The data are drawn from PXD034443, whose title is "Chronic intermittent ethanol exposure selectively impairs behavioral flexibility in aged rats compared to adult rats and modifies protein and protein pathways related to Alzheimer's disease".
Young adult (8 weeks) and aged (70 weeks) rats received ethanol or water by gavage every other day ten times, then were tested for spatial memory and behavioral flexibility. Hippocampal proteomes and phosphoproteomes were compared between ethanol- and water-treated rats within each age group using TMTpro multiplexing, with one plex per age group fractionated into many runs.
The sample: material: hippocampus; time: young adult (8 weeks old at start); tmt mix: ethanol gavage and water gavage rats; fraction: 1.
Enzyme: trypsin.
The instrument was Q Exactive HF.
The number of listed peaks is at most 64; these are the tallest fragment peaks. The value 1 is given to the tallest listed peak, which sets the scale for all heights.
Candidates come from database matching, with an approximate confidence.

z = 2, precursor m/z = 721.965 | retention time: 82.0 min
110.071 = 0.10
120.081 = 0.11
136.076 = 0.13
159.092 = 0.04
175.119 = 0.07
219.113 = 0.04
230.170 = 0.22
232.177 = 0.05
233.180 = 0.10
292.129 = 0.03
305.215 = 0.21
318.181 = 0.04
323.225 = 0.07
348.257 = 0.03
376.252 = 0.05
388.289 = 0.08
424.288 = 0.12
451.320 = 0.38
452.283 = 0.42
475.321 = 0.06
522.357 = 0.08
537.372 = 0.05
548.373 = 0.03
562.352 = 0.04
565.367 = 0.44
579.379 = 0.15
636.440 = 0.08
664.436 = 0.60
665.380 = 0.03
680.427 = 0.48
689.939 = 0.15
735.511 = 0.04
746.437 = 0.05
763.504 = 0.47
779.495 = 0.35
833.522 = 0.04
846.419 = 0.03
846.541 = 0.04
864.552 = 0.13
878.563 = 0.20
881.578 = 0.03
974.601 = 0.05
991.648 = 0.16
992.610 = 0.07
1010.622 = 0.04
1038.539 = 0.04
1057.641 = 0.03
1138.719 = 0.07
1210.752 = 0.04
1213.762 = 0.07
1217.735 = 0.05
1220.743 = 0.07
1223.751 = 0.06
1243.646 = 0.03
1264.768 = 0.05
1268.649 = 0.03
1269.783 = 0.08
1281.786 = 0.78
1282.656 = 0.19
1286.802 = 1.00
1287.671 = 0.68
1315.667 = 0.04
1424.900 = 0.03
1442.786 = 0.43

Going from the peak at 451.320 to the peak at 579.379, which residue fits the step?
Difference 128.059, in line with glutamine (Q) (residue mass 128.059).

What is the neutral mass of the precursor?
The expression (m/z − 1.00728) × 2 evaluates to 1441.915 Da.

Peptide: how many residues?
7 residues in total.

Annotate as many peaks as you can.
y(1) = 451.32 | y(2) = 579.38 | y(3) = 680.43 | y(4) = 779.50 | y(5) = 878.56 | y(6) = 991.65 | b(1) = 452.28 | b(2) = 565.37 | b(3) = 664.44 | b(4) = 763.50 | b(5) = 864.55 | b(6) = 992.61 | y(2)-NH3 = 562.35 | b(5)-H2O = 846.54 | b(6)-H2O = 974.60 | a(1) = 424.29 | a(2) = 537.37 | a(3) = 636.44 | a(4) = 735.51 | immonium F = 120.08 | cleaved tag = 305.22

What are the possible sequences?
[TMTpro]-FLVVTQK[TMTpro] (prob. 0.99)

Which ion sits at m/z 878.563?
It is y(5) at m/z 878.563: the last 5 residues (VVTQK), charge 1+.

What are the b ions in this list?
b1, b2, b3, b4, b5 and b6.

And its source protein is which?
E3 ubiquitin-protein ligase HUWE1 (Huwe1, P51593), residues 1317 to 1323.